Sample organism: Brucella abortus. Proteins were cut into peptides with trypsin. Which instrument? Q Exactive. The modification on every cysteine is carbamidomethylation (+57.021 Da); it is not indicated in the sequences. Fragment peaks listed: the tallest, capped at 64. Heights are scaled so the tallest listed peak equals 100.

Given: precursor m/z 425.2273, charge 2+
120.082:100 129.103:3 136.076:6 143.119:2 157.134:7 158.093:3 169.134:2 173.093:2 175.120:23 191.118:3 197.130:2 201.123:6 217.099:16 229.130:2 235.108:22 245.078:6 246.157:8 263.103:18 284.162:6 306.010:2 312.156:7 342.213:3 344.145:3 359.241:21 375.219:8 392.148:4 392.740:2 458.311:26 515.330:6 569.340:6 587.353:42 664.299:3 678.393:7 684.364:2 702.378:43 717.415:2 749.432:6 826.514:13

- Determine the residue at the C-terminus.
  R, arginine.

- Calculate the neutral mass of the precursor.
  The expression (m/z − 1.00728) × 2 evaluates to 848.440 Da.

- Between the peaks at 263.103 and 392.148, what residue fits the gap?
  The peaks are 129.045 apart, matching glutamate (E) with residue mass 129.043.

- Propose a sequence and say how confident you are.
  FDEVLAR
Estimated probability: 99%

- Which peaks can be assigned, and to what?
  120.082,immonium F
158.093,y(1)-NH3
175.120,y(1)
229.130,y(2)-NH3
235.108,a(2)
245.078,internal DE
246.157,y(2)
263.103,b(2)
342.213,y(3)-NH3
344.145,internal DEV
359.241,y(3)
392.148,b(3)
458.311,y(4)
569.340,y(5)-H2O
587.353,y(5)
684.364,y(6)-H2O
702.378,y(6)